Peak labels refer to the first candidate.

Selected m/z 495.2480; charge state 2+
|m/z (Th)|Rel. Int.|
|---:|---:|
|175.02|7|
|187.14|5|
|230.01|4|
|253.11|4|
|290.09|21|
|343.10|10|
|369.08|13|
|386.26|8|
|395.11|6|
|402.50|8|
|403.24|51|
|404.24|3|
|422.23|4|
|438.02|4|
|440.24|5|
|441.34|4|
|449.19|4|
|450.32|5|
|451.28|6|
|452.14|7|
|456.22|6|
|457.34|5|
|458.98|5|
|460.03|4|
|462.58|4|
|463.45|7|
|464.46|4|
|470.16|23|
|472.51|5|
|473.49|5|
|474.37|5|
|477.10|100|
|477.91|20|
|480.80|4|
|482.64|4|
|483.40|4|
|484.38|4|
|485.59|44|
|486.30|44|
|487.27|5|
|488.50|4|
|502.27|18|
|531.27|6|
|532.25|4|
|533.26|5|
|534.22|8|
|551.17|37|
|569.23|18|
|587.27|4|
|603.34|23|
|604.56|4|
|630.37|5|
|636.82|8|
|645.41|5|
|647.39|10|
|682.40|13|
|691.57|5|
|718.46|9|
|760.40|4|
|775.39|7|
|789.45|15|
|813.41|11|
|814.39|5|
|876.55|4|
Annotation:
175.02  y(1) +R
290.09  y(2) +D
403.24  y(3) +L
502.27  y(4) +V
603.34  y(5) +T
718.46  y(6) +D
789.45  y(7) +A
587.27  b(6)
369.08  b(4)-H2O
470.16  b(5)-H2O
569.23  b(6)-H2O
682.40  b(7)-H2O
486.30  precursor-H2O++
404.24  y(3) iso1
Candidate sequences:
* EAADTVLDR, probability 0.99
Modifications: none | Mass error: -1.1 ppm | Residues the ladder does not order: E1-A2

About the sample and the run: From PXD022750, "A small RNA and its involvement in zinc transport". Sample organism: Haloferax volcanii. Recorded for this sample: strain: H66; genotype: wild type; material: cells; extract: cytosolic fraction; medium: Hv-Ca medium with uracil; time: exponential phase (OD650 0.6-0.74). Proteolysis was carried out with trypsin. Peptides were fragmented with CID and the spectra were recorded on LTQ Orbitrap Velos. Expect fragment mass errors of up to 0.5 m/z.